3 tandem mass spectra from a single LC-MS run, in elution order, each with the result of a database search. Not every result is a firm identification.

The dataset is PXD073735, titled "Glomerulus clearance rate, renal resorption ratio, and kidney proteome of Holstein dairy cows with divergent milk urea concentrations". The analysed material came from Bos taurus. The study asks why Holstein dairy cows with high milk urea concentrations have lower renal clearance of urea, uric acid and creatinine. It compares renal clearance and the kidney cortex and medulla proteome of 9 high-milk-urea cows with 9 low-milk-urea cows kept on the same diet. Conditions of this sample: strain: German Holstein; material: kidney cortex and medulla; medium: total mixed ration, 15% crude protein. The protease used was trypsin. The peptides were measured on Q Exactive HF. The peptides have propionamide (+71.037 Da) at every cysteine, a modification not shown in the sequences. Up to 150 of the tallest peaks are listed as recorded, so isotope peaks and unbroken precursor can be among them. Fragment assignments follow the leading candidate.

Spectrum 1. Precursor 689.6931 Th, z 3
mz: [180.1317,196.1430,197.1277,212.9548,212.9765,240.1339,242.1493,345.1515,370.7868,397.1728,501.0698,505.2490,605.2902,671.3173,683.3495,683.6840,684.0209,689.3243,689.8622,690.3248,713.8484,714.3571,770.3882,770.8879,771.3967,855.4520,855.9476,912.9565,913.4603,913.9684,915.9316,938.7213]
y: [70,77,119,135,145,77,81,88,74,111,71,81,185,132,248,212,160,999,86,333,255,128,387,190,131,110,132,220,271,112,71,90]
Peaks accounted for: 713.8484 (y13++), 770.3882 (y14++), 855.4520 (y16++), 912.9565 (y17++), 242.1493 (b2), 397.1728 (b4-NH3), 683.3495 (precursor-H2O+++), 683.6840 (precursor-H2O+++ M+1), 684.0209 (precursor-H2O+++ M+2), 770.8879 (y14++ M+1), 855.9476 (y16++ M+1), 913.4603 (y17++ M+1), 913.9684 (y17++ M+2)
Sequence: QLDGLLARPPSEGQAETQR as its M+1 isotope, probability 60%; something else, probability 40%
Neutral mass: 2066.057 Da (M+1 peak)

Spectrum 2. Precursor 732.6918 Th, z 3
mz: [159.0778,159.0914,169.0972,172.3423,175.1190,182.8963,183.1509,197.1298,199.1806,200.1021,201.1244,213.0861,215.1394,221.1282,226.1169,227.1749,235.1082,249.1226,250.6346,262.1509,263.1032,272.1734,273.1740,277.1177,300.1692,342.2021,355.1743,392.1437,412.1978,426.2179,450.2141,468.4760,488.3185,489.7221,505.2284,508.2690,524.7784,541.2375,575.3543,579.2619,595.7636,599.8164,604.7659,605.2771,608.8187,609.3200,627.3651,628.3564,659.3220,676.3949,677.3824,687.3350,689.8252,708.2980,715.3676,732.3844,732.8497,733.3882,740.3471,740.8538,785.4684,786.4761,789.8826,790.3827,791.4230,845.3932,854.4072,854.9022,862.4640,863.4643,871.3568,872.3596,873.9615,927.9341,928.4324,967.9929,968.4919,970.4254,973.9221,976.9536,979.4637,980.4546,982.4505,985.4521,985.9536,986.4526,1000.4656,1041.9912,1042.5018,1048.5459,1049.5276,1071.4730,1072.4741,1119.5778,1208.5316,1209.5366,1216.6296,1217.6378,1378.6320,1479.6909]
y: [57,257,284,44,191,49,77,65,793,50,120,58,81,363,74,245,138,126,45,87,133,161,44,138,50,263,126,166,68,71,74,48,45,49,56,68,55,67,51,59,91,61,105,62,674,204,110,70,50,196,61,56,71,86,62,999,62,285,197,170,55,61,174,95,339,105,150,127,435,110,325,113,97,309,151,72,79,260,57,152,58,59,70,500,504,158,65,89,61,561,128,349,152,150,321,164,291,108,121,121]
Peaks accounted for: 175.1190 (y1), 450.2141 (y3), 579.2619 (y4), 708.2980 (y5), 871.3568 (y6), 970.4254 (y7), 1071.4730 (y8), 1208.5316 (y9), 604.7659 (y9++), 1378.6320 (y11), 689.8252 (y11++), 1479.6909 (y12), 740.3471 (y12++), 789.8826 (y13++), 854.4072 (y14++), 927.9341 (y15++), 985.4521 (y16++), 1041.9912 (y17++), 227.1749 (b2), 342.2021 (b3), 595.7636 (y9-H2O++), 845.3932 (y14-H2O++), 199.1806 (a2), 159.0778 (int(TG)), 201.1244 (int(VT)), 235.1082 (int(DF-CO)), 249.1226 (int(FE-CO)), 263.1032 (int(DF)), 277.1177 (int(FE)), 392.1437 (int(DFE)), 505.2284 (int(LDFE)), 740.8538 (y12++ M+1), 790.3827 (y13++ M+1), 854.9022 (y14++ M+1), 872.3596 (y6 M+1), 928.4324 (y15++ M+1), 985.9536 (y16++ M+1), 986.4526 (y16++ M+2), 1042.5018 (y17++ M+1), 1072.4741 (y8 M+1), 1209.5366 (y9 M+1)
Sequence: LLDFEVTGLHTVYEETCR, probability 99%
Neutral mass: 2195.054 Da

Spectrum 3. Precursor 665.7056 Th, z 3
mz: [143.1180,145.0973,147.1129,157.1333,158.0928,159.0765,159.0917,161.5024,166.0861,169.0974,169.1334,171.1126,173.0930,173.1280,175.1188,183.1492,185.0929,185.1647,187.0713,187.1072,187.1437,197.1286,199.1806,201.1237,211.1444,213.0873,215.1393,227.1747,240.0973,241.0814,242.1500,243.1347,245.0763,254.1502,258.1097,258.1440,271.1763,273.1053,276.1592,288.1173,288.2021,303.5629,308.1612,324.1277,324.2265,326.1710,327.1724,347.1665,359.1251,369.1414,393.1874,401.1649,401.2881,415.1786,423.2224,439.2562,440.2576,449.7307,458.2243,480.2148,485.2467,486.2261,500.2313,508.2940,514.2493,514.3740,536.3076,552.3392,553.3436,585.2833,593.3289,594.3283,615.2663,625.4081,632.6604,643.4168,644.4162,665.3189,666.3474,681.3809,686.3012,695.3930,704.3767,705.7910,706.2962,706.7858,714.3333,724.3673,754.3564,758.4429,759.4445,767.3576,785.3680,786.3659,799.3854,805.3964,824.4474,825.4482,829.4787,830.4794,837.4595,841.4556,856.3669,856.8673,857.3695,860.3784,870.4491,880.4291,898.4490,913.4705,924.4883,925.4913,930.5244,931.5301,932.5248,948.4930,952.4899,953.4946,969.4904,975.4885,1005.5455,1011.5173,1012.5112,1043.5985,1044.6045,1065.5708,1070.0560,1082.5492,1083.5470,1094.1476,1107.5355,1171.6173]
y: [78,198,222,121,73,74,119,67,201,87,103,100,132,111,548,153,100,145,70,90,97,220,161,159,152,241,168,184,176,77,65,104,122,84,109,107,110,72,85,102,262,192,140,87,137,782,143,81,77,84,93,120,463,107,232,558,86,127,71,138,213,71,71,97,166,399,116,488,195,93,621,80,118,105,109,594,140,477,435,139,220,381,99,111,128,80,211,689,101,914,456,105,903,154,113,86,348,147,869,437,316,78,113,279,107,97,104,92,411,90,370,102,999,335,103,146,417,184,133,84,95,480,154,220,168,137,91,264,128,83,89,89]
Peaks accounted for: 175.1188 (y1), 288.2021 (y2), 401.2881 (y3), 514.3740 (y4), 643.4168 (y5), 758.4429 (y6), 829.4787 (y7), 930.5244 (y8), 1043.5985 (y9), 213.0873 (b2), 326.1710 (b3), 439.2562 (b4), 552.3392 (b5), 681.3809 (b6), 824.4474 (b7), 952.4899 (b8), 1065.5708 (b9), 158.0928 (y1-NH3), 271.1763 (y2-NH3), 625.4081 (y5-H2O), 308.1612 (b3-H2O), 185.0929 (a2), 288.1173 (int(TAD)), 324.2265 (int(PLL)), 401.1649 (int(EE(me)Q)), 514.2493 (int(LEE(me)Q)), 327.1724 (b3 M+1), 440.2576 (b4 M+1), 553.3436 (b5 M+1), 644.4162 (y5 M+1), 759.4445 (y6 M+1), 825.4482 (b7 M+1), 830.4794 (y7 M+1), 931.5301 (y8 M+1), 953.4946 (b8 M+1), 1044.6045 (y9 M+1)
Sequence: DPLLLEE(me)QLTADEILIR, probability 70%; DPLLLE(me)EQLTADEILIR, probability 20%
Neutral mass: 1994.095 Da